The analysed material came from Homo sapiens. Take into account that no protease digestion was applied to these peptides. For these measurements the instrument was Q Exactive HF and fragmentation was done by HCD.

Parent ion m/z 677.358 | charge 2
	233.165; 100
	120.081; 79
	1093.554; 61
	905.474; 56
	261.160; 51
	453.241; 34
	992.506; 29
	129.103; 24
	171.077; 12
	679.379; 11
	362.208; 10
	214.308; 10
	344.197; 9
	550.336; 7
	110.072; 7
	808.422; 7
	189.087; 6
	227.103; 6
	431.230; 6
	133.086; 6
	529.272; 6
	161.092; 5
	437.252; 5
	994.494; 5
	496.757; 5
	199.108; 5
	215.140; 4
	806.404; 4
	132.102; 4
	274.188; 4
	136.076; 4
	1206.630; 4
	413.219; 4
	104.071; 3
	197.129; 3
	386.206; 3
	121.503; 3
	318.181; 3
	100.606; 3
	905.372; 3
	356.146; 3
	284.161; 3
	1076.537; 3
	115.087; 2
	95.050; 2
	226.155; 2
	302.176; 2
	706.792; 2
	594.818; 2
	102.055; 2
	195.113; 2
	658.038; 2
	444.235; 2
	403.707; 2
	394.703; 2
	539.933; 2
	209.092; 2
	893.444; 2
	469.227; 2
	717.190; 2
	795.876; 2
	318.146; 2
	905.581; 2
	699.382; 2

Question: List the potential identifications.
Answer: FLTSPEELYRV
P(correct): 0.99
Could also be: none in contention

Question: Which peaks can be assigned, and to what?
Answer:
102.055: immonium E
120.081: immonium F
136.076: immonium Y
161.092: int(TS-CO)
171.077: int(TS-H2O)
189.087: int(TS)
197.129: int(LT-H2O)
199.108: int(PE-CO)
209.092: int(PE-H2O)
215.140: int(LT)
227.103: int(PE)
233.165: a2
261.160: b2
274.188: y2
344.197: b3-H2O
356.146: int(PEE)
362.208: b3
431.230: b4-H2O
437.252: y3
444.235: y7-H2O++
453.241: y7++
469.227: int(PEEL)
496.757: y8++
550.336: y4
594.818: y10-H2O++
679.379: y5
808.422: y6
905.474: y7
992.506: y8
1076.537: y9-NH3
1093.554: y9
1206.630: y10

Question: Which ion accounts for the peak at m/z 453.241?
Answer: That's y7++ at m/z 453.241, in other words the last 7 residues (PEELYRV), charge 2+.

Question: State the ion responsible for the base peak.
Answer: The ion observed at m/z 233.165 is a2. It represents the first 2 residues (FL), charge 1+, minus CO.